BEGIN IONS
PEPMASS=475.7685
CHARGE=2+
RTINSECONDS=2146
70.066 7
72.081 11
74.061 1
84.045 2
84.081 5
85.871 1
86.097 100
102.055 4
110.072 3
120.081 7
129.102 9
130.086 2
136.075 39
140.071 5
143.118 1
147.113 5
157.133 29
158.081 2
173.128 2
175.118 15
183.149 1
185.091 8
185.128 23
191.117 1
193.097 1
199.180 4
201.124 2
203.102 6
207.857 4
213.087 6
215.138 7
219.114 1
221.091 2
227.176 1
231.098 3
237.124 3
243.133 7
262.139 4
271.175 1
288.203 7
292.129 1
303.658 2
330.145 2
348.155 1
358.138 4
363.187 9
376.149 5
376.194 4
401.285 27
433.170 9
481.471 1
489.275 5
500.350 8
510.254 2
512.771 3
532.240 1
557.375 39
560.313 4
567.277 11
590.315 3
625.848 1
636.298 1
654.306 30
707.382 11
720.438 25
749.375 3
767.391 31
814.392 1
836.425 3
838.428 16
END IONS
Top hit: ETYGVLLR
Match confidence: 99%
Monoisotopic mass: 949.5233 Da
Share of listed intensity explained: 52%
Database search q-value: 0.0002
Fragment assignments: 72.081 imm V | 74.061 imm T | 84.045 imm E-H2O | 86.097 imm L/I | 102.055 a1 | 136.075 imm Y | 175.118 y1 | 193.097 int(YG-CO) | 199.180 int(LL-CO) | 203.102 a2 | 213.087 b2-H2O | 221.091 int(YG) | 227.176 int(LL) | 231.098 b2 | 271.175 y2-NH3 | 288.203 y2 | 376.149 b3-H2O | 401.285 y3 | 433.170 b4-H2O | 500.350 y4 | 532.240 b5-H2O | 557.375 y5 | 720.438 y6
Looks chimeric with: LALSGFTDK, charge 2, m/z 476.26; its peaks: 147.113 y1 | 185.128 b2 | 262.139 y2 | 363.187 y3 | 510.254 y4 | 567.277 y5 | 654.306 y6 | 767.391 y7 | 838.428 y8

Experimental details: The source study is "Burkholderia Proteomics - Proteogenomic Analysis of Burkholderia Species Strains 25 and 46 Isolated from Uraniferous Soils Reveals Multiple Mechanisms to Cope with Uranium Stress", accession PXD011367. The analysed material came from Burkholderia sp. H5.7(2011). Two Burkholderia strains isolated from uranium-contaminated soil were grown in microcosms with or without uranyl nitrate to study how they cope with uranium stress. Cell proteomes from treated and untreated cultures at day 1, the time of maximum uranium depletion, were compared by label-free shotgun proteomics alongside genome sequencing. Sample conditions: strain: SRS-46; genome: SAMN08567954; material: cells; treatment: uranyl nitrate; dose: 1000 µM uranium; time: 1 day; medium: 4 M medium with 0.04% yeast extract. Enzyme: trypsin. Run on Q Exactive.